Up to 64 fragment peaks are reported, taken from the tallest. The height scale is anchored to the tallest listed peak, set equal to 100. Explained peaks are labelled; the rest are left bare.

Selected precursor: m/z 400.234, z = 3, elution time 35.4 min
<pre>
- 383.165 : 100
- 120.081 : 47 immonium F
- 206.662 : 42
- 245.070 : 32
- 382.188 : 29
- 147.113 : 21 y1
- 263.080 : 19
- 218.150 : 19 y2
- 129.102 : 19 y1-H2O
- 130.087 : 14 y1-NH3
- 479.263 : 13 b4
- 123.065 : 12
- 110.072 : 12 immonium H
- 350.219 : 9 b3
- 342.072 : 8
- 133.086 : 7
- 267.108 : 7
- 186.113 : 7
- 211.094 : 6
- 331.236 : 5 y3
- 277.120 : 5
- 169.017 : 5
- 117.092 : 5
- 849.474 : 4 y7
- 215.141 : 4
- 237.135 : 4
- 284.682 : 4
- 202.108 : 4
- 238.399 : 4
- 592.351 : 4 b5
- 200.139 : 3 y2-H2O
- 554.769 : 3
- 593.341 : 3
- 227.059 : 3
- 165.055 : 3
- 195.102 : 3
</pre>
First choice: LVHELFELAK
Estimated confidence: near certain
Modified residues: none | Molecular formula: C57H91N13O15 | Bonds covered: 6 of 9 | From protein: Proteasome-activating nucleotidase (pan, Q8U4H3) | Location: 218-227 | Organism: Pyrococcus furiosus | Order taken from the database: L1-H3, F6-E7

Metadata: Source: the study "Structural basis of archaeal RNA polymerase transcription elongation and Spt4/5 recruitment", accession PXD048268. Species of origin: Pyrococcus furiosus. Peptides were produced with trypsin as the protease. Data acquired on Q Exactive HF.